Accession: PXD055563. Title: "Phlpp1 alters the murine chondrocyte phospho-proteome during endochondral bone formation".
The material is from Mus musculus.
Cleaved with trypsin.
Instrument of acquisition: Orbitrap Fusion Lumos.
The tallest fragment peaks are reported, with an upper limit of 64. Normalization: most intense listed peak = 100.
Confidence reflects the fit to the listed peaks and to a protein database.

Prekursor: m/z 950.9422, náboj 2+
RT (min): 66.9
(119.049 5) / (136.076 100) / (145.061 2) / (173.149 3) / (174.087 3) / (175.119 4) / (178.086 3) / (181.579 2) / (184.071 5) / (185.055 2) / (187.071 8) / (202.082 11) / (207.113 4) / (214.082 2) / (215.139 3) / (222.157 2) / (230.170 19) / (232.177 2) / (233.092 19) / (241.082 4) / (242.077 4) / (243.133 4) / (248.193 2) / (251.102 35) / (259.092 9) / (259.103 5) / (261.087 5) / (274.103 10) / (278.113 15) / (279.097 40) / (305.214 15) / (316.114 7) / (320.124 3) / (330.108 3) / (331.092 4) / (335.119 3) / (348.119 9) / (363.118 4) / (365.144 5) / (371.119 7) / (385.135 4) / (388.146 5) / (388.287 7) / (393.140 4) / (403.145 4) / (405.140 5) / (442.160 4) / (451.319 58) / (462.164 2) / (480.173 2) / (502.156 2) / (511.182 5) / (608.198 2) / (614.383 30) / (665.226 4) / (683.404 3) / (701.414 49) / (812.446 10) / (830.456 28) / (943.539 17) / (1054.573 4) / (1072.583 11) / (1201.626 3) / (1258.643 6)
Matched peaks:
mz,ion
136.076,immonium Y
145.061,internal SG
174.087,internal NS-CO
184.071,internal NS-H2O
187.071,internal GE
202.082,internal NS
215.139,internal EL-CO
241.082,internal EE-H2O
243.133,internal EL
251.102,a2
259.092,internal EE
259.103,internal NSG
261.087,b2-H2O
274.103,internal SGE
278.113,internal YN
279.097,b2
305.214,cleaved tag
316.114,internal GEE
365.144,internal YNS
388.146,internal NSGE
393.140,internal DYN
403.145,internal SGEE
442.160,b3
451.319,y1
480.173,internal DYNS
614.383,y2
683.404,y3-H2O
701.414,y3
812.446,y4-H2O
830.456,y4
943.539,y5
1054.573,y6-H2O
1072.583,y6
1201.626,y7
1258.643,y8
Plausible peptides:
1. YDYNSGEELESYK(tmtpro), 0.98
Modified residues: a TMTpro tag on K13
Formula: C78[13C]7H122N16[15N]2O31
Monoisotopic mass: 1899.8699 Da
Error: -0.0 ppm
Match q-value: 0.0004
Protein match: Serine-threonine kinase receptor-associated protein (Strap, Q9Z1Z2)
Residues: 250-262
Species: Mus musculus
Stretches of unproven order: Y1-D2, N4-S5